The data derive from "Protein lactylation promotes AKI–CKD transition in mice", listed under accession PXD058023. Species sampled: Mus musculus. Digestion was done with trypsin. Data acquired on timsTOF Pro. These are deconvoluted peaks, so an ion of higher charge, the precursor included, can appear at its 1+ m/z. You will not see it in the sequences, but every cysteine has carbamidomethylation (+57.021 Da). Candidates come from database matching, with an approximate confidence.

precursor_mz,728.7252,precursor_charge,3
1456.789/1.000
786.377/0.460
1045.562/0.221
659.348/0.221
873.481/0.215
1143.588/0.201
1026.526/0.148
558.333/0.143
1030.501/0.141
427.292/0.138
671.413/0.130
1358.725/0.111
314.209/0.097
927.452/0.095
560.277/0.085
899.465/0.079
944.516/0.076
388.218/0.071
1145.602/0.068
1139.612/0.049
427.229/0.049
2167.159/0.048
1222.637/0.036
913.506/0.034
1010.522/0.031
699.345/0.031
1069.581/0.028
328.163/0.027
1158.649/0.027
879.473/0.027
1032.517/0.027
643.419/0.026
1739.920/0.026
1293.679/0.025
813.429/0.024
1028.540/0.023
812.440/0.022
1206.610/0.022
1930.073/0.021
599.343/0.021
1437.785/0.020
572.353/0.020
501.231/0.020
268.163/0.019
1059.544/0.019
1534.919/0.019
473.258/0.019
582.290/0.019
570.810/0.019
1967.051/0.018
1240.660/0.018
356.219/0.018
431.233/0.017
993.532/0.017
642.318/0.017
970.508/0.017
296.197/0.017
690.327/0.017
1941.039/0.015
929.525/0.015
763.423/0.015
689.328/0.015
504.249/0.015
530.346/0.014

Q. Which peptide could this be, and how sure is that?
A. AQQVSQGLDVLTAK[hydroxyisobutyryl]VENAAR
How sure: highly likely

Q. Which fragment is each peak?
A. VLT-H2O internal at 296.20 | VLT internal at 314.21 | b3 at 328.16 | b4 at 427.23 | y4 at 431.23 | y5 at 560.28 | b6 at 642.32 | y6 at 659.35 | b7 at 699.35 | b14++ at 763.42 | b8 at 812.44 | y7 at 873.48 | y16++ at 879.47 | a9 at 899.47 | b9 at 927.45 | y8 at 944.52 | b10 at 1026.53 | y9-NH3 at 1028.54 | y9 at 1045.56 | b11 at 1139.61 | y10 at 1158.65 | b12-H2O at 1222.64 | b12 at 1240.66 | b13-H2O at 1293.68 | y16-H2O at 1739.92 | y18-H2O at 1967.05

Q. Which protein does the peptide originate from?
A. Vinculin (Vcl, Q64727), residues 353 to 372.

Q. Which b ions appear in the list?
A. b3, b4, b6, b7, b8, b9, b10, b11, b12 and b14.

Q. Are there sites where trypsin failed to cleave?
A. No site was missed.